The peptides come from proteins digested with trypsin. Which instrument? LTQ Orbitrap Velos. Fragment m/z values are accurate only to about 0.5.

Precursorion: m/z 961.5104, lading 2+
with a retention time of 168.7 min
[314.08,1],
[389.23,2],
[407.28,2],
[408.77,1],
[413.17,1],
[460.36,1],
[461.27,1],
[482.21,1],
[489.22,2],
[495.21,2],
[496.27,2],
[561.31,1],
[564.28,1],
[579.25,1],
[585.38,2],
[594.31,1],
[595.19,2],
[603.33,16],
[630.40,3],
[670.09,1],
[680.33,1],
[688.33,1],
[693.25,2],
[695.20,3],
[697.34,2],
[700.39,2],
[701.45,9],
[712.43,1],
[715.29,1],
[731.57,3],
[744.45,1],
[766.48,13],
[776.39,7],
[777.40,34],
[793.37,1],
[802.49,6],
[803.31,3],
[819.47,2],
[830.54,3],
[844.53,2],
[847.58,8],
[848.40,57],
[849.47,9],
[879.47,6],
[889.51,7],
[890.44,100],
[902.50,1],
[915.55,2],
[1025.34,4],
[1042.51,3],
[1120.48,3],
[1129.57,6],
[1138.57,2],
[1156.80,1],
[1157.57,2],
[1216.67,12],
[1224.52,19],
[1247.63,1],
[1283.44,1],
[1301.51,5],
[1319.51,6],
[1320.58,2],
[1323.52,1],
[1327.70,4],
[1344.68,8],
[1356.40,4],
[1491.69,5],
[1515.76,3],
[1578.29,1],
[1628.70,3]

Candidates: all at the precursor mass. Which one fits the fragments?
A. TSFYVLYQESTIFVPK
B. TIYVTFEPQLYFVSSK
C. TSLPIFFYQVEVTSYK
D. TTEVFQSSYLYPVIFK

D.

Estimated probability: 99%
Peak labels: 407.28 y3, 603.33 y5, 766.48 y6, 879.47 y7, 1042.51 y8, 1129.57 y9, 1216.67 y10, 1344.68 y11, 1491.69 y12, 1319.51 b11, 1515.76 b13, 1628.70 b14, 489.22 y4-NH3, 1327.70 y11-NH3, 776.39 b7-NH3, 1025.34 b9-H2O, 1138.57 b10-H2O, 1301.51 b11-H2O, 1320.58 b11 M+1